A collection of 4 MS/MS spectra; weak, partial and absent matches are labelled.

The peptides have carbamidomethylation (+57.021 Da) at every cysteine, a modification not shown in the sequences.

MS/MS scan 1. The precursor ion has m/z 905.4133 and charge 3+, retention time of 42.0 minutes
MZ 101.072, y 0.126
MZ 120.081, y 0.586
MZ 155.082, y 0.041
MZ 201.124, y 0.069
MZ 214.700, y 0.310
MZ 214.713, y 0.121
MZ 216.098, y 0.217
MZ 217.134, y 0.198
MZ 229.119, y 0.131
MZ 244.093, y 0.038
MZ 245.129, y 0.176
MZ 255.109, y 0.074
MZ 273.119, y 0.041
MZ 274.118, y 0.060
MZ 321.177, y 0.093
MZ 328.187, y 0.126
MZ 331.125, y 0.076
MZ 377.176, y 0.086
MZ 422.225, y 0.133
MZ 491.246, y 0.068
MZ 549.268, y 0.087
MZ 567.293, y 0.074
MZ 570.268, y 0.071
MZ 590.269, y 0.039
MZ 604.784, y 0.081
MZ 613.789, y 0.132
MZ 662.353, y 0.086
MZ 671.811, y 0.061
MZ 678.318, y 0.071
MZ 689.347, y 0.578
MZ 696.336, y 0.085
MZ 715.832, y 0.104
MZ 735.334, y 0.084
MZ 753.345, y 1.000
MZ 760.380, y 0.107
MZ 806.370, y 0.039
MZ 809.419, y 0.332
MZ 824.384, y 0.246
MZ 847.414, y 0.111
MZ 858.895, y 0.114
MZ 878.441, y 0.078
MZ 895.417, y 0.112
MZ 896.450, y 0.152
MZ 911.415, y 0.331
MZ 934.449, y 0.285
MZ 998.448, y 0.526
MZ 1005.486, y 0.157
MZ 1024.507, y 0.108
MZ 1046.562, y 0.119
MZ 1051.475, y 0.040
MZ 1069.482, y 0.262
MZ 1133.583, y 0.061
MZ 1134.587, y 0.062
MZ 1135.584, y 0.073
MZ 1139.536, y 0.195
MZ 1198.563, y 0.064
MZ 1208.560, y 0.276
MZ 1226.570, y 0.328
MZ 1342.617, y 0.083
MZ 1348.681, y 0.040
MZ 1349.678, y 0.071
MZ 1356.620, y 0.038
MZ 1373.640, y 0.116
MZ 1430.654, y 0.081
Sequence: FPPPQELSQDSFGSQASSAPSM[Oxidation]TSSK, probability 85%; alternatively PFPPQELSQDSFGSQASSAPSM[Oxidation]TSSK, probability 15%
These differ by one swap of neighbours.
PTMs: oxidation on M22 | Molecular formula: C115H176N30O44S | Theoretical neutral mass: 2713.2177 Da | Intensity explained: 78% | Protein: AT-rich interactive domain-containing protein 1A (ARID1A, O14497) | Observed mass: 2713.218 Da | Residues the ladder does not order: F1-P2, P3-Q5, S14-Q15, P20-M22, S24-K26
Fragment matches for the first candidate:
mz,ion
321.177,y3
422.225,y4
753.345,y7
377.176,y7^2
824.384,y8
911.415,y9
998.448,y10
1069.482,y11
245.129,b2
567.293,b5
696.336,b6
809.419,b7
896.450,b8
1024.507,b9
1139.536,b10
1226.570,b11
1373.640,b12
1430.654,b13
689.347,y7-CH4SO
735.334,y7-H2O
760.380,y8-CH4SO
806.370,y8-H2O
847.414,y9-CH4SO
934.449,y10-CH4SO
1005.486,y11-CH4SO
1051.475,y11-H2O
590.269,y12-H2O^2
878.441,b8-H2O
1208.560,b11-H2O
1356.620,b12-NH3
217.134,a2
201.124,internal LS
216.098,internal SQ
244.093,internal QD
255.109,internal GSQ-H2O
273.119,internal GSQ
331.125,internal SQD
549.268,internal PPPQE
662.353,internal PPPQEL
101.072,immonium Q
120.081,immonium F

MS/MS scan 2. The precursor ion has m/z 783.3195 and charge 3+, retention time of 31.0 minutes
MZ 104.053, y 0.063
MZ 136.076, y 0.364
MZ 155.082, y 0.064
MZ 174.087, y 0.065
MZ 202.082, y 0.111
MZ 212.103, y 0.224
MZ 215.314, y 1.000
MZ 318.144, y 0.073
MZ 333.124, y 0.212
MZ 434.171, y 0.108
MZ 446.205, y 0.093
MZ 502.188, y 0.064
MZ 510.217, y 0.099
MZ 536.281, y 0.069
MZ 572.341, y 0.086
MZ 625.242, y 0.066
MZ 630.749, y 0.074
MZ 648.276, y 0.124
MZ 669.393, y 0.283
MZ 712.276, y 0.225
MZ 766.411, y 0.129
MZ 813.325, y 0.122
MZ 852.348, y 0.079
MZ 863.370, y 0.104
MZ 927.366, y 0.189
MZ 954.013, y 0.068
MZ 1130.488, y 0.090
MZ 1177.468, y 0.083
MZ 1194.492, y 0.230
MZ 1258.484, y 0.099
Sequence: NSMTPNPGYQPSM[Oxidation]NTSDMM[Oxidation]GR, probability 55%; alternatively NSMTPNPGYQPSM[Oxidation]NTSDM[Oxidation]MGR, probability 40%
The doubt is over which residue is modified.
Protein: AT-rich interactive domain-containing protein 1A (ARID1A, O14497) | Observed mass: 2346.937 Da
Fragment matches for the first candidate:
mz,ion
510.217,y4
625.242,y5
712.276,y6
813.325,y7
927.366,y8
1258.484,y11
852.348,y15^2
202.082,b2
333.124,b3
434.171,b4
648.276,y6-CH4SO
863.370,y8-CH4SO
1194.492,y11-CH4SO
174.087,a2
318.144,internal PGY
446.205,internal PGYQ
104.053,immonium M
136.076,immonium Y

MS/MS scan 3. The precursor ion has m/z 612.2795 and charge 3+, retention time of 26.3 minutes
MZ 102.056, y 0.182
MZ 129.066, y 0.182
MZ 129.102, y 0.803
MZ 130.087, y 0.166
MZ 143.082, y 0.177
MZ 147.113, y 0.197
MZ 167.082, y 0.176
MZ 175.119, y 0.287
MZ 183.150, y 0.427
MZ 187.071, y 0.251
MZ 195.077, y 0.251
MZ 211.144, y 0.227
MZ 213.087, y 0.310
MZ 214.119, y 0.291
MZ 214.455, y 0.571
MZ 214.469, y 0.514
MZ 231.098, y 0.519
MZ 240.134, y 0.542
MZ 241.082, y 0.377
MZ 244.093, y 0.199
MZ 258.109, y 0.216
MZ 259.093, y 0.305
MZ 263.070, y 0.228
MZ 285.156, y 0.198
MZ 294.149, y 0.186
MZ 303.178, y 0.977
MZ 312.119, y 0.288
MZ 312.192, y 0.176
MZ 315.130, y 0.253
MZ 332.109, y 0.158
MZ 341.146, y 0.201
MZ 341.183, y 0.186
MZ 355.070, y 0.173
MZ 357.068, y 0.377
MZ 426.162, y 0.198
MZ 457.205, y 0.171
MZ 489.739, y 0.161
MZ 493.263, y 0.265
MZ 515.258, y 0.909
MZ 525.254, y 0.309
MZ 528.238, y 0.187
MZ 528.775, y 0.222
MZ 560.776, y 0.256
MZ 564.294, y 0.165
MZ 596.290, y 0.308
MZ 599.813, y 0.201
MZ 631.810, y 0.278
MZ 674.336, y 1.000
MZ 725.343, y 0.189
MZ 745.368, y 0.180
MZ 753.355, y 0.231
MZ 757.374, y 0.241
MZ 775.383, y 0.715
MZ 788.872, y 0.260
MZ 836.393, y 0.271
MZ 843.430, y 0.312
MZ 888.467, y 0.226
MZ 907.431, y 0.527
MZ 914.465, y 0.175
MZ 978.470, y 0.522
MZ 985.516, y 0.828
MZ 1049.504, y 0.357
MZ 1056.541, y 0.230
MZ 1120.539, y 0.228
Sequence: EEAGGEAAAAAAAERGEM[Oxidation]K, probability 99%
PTMs: oxidation on M18 | Molecular formula: C72H119N23O31S | Theoretical neutral mass: 1833.8163 Da | Intensity explained: 45% | Protein: AT-rich interactive domain-containing protein 1A (ARID1A, O14497) | Observed mass: 1833.817 Da | Residues the ladder does not order: G4-E6, A13-E17
Fragment matches:
mz,ion
147.113,y1
294.149,y2
836.393,y7
907.431,y8
978.470,y9
489.739,y9^2
1049.504,y10
525.254,y10^2
1120.539,y11
560.776,y11^2
596.290,y12^2
631.810,y13^2
753.355,y16^2
788.872,y17^2
259.093,b2
129.102,y1-H2O
130.087,y1-NH3
843.430,y8-CH4SO
914.465,y9-CH4SO
1056.541,y11-CH4SO
528.775,y11-CH4SO^2
564.294,y12-CH4SO^2
599.813,y13-CH4SO^2
241.082,b2-H2O
312.119,b3-H2O
426.162,b5-H2O
102.056,a1
231.098,a2
214.119,internal AAA
244.093,internal GGE
258.109,internal EAG
285.156,internal AAAA
315.130,internal EAGG

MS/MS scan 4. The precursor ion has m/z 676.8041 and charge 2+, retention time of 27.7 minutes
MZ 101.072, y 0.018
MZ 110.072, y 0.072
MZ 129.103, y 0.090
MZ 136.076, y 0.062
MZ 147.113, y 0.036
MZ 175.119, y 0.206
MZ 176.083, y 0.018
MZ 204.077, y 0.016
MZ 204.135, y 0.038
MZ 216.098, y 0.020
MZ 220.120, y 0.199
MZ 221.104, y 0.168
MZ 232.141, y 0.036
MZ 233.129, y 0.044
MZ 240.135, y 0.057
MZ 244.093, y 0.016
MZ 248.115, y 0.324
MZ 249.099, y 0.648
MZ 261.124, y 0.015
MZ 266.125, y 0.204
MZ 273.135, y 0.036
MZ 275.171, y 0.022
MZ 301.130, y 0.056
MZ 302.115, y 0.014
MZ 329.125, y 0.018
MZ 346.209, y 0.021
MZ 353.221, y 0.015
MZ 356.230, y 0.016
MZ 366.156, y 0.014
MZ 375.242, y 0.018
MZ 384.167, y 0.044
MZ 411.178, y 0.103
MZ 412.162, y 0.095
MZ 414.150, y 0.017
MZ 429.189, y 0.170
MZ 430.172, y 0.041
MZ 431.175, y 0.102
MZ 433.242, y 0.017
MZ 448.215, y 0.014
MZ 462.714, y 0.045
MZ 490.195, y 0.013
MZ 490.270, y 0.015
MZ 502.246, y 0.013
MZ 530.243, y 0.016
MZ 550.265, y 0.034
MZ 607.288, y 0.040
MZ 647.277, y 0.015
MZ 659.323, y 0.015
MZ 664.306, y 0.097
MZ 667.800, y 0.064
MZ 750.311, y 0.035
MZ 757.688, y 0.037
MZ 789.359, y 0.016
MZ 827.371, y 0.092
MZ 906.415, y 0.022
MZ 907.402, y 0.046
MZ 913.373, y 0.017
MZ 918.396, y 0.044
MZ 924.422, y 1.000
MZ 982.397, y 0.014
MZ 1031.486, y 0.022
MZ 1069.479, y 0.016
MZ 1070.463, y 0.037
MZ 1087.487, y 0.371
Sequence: QHYPYGGPYDR, probability 99%
PTMs: none | Molecular formula: C62H81N17O18 | Theoretical neutral mass: 1351.5945 Da | Intensity explained: 75% | Protein: AT-rich interactive domain-containing protein 1A (ARID1A, O14497) | Observed mass: 1351.594 Da | Residues the ladder does not order: Q1-H2, P8-D10
Fragment matches:
mz,ion
175.119,y1
550.265,y4
607.288,y5
664.306,y6
827.371,y7
924.422,y8
462.714,y8^2
1087.487,y9
266.125,b2
429.189,b3
647.277,y6-NH3
906.415,y8-H2O
907.402,y8-NH3
1069.479,y9-H2O
1070.463,y9-NH3
248.115,b2-H2O
249.099,b2-NH3
411.178,b3-H2O
412.162,b3-NH3
101.072,a1
667.800,parent-H2O^2
233.129,internal YP-CO
261.124,internal YP
273.135,internal HY-CO
301.130,internal HY
110.072,immonium H
136.076,immonium Y

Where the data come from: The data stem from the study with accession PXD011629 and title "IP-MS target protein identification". Recorded for this sample: material: SDS-PAGE gel band of immunoprecipitate; treatment: immunoprecipitation with monoclonal antibody; extract: antibody pull-down, in-gel digest. Protease: trypsin. Fragmentation technique: HCD.